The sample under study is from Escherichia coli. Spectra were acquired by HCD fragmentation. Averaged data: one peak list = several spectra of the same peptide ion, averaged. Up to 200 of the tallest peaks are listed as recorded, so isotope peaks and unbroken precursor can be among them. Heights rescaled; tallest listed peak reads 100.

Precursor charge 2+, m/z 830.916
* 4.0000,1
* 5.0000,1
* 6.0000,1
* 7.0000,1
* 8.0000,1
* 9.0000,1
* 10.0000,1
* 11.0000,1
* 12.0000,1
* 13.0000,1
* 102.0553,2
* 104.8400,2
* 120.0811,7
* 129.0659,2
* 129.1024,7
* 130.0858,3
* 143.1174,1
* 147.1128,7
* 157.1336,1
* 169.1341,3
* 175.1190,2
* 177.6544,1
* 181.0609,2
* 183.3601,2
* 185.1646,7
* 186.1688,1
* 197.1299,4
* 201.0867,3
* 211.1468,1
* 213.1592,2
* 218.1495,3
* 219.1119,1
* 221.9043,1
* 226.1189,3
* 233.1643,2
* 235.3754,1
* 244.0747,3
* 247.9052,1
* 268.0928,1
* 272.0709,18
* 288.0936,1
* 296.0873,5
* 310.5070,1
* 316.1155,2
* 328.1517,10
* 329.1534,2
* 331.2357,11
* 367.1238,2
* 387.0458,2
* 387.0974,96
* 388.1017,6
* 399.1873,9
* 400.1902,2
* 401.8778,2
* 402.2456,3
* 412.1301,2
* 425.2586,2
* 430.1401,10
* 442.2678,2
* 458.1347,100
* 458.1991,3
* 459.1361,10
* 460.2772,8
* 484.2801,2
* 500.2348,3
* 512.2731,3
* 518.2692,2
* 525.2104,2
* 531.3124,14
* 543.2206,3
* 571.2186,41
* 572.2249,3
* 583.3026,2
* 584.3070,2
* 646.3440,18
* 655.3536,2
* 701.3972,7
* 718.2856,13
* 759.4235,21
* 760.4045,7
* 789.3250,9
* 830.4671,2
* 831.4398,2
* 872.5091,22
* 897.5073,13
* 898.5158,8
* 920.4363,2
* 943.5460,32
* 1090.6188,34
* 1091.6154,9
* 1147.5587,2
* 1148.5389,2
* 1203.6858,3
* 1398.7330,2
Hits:
  E(pyro)C(cam)DALFALLDAELAK (0.99)
Mods: cyclisation to pyroglutamate on E1 and carbamidomethylation on C2
Bonds covered: 13 of 14
Protein match: Glutathione S-transferase GstB (gstB, P0ACA7)
Species: Escherichia coli
Residues the ladder does not order: E1-C2
Annotated peaks: E immonium = 102.0553; F immonium = 120.0811; y(1)-H2O = 129.1024; y(1)-NH3 = 130.0858; y(1) = 147.1128; int. AE = 201.0867; y(2) = 218.1495; int. FA = 219.1119; a(2) = 244.0747; b(2) = 272.0709; int. DAE = 316.1155; y(3) = 331.2357; b(3) = 387.0974; b(3) isotope = 388.1017; a(4) = 430.1401; y(4)-H2O = 442.2678; b(4) = 458.1347; b(4) isotope = 459.1361; y(4) = 460.2772; y(5) = 531.3124; a(5) = 543.2206; b(5) = 571.2186; b(5) isotope = 572.2249; y(6) = 646.3440; b(6) = 718.2856; y(7) = 759.4235; b(7) = 789.3250; y(8) = 872.5091; y(9) = 943.5460; y(10) = 1090.6188; y(10) isotope = 1091.6154; y(11) = 1203.6858